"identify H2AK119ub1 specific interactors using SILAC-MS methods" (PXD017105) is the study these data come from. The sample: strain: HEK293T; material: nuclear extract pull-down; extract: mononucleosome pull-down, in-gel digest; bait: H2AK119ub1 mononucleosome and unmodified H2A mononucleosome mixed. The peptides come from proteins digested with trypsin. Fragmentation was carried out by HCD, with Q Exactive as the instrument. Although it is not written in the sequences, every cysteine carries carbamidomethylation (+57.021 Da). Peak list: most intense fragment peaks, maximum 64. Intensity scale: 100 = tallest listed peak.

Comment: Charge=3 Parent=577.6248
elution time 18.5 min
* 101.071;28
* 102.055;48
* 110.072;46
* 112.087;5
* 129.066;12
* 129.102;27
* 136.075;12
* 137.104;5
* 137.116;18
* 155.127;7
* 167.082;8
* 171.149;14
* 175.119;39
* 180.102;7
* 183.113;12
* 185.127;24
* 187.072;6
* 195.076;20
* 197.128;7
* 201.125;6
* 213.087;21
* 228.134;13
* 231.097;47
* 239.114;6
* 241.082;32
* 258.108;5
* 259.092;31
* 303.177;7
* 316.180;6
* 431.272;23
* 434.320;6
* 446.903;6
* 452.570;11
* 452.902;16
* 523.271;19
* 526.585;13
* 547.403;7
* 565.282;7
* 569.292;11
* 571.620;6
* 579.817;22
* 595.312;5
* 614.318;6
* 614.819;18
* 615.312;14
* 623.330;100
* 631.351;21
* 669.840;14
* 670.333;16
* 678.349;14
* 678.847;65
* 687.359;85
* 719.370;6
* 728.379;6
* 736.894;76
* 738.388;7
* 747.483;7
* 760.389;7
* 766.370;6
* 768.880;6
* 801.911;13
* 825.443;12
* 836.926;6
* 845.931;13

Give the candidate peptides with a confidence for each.
EEVQSLREEAEKQR (almost certain, 99%)

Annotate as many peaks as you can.
y1 +R at 175.12, y2 +Q at 303.18, y3 +K at 431.27, y5 +AE at 631.35, y5 2+ at 316.18, y6 +E at 760.39, y8 2+ +RE at 523.27, y9 2+ +L at 579.82, y10 2+ +S at 623.33, y11 2+ +Q at 687.36, y12 2+ +V at 736.89, b2 +EE at 259.09, y5-NH3 at 614.32, y10-NH3 2+ at 614.82, y11-H2O 2+ at 678.35, y11-NH3 2+ at 678.85, y12-NH3 2+ at 728.38, b2-H2O at 241.08, a1 at 102.06, a2 at 231.10, precursor-H2O 3+ at 571.62, int(SL-H2O) at 183.11, int(SL) at 201.13, int(VQ) at 228.13, imm Q at 101.07, imm R-NH3 at 112.09

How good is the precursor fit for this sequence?
Against the calculated m/z of 577.6271, the error is -4.0 ppm.

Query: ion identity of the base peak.
m/z 623.330 is assigned as y10 2+, that is, the last 10 residues (SLREEAEKQR), charge 2+.